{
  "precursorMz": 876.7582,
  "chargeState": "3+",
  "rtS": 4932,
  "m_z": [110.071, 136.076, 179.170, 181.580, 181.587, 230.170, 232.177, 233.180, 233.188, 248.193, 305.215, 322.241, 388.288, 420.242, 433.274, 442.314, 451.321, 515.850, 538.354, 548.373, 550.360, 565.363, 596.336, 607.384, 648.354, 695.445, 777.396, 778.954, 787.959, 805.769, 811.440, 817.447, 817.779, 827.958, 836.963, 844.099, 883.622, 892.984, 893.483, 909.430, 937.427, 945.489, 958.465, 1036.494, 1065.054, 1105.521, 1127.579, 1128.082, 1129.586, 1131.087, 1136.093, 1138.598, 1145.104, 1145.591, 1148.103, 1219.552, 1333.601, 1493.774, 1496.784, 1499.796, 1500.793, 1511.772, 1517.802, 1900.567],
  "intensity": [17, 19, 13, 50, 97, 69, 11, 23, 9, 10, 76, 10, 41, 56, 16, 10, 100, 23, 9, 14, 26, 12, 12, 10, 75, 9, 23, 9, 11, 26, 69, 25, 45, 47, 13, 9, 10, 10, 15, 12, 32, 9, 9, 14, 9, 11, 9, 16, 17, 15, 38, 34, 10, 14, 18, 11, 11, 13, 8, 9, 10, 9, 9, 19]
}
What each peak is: 305.22 [cleaved tag]; 420.24 [b1+]; 442.31 [y2++]; 451.32 [y1+]; 515.85 [y3++]; 550.36 [y4-H3PO4++]; 607.38 [y5-H3PO4++]; 648.35 [b3+]; 777.40 [b4+]; 844.10 [parent-H3PO4+++]; 883.62 [y2+]; 909.43 [a5+]; 937.43 [b5+]; 1036.49 [b6+]; 1105.52 [b7-H3PO4+]; 1219.55 [b8-H3PO4+]; 1333.60 [b9-H3PO4+]
Interpretation: (tmtpro)-DLDEC(cam)VS(ph)NNS(ph)FK(tmtpro)K(tmtpro)
Estimated probability: 0.99
Calculated mass: 2627.2525 Da
Backbone bonds with an ion: 8 of 12
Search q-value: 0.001
Protein match: Uncharacterized protein (PF3D7_1362800, C0H5K3)
Protein's organism: Plasmodium falciparum
Precursor neutral mass: 2627.253 Da

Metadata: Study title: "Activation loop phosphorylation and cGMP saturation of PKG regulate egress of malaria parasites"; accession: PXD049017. In terms of species, the sample is from Plasmodium falciparum 3D7. Experimental condition: strain: 3D7; material: schizonts; treatment: compound 2 for 2 h then washout for 15 min; extract: phosphopeptides (SMOAC TiO2 and Fe-NTA), high pH reversed-phase fraction; tmt mix: PKG-GFP control, pkg T695A and pkg T695E lines (rapamycin treated), 3 biological x 2 technical replicates; fraction: 4. Digestion: trypsin. The measurements used Orbitrap Eclipse as the mass spectrometer and HCD for fragmentation.